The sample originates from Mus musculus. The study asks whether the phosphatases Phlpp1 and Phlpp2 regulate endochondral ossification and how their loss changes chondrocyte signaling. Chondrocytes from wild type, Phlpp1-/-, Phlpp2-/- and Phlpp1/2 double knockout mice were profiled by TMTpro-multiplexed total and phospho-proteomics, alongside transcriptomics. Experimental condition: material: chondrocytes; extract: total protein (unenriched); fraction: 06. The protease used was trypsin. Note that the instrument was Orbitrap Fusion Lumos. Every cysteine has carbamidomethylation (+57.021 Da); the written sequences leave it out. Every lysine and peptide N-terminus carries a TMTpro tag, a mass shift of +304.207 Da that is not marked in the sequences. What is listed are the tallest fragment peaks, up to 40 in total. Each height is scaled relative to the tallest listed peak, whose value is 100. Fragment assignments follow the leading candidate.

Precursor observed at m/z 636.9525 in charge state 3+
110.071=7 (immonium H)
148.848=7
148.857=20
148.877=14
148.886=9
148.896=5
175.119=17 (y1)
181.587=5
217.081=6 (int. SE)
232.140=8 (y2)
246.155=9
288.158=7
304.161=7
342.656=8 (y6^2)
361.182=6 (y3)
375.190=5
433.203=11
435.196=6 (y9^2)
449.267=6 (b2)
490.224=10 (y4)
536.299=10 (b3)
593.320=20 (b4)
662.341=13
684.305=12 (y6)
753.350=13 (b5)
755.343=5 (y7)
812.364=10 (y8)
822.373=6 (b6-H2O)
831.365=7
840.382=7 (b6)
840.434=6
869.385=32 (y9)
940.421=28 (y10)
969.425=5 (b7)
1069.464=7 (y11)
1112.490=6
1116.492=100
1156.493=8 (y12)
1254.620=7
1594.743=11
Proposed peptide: GSSGCSEAGGAGHEEGR
Probability: 99%
PTMs: only the fixed ones; Intensity explained: 49%; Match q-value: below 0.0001; Organism: Mus musculus; Stretches of unproven order: G1-S2, G12-H13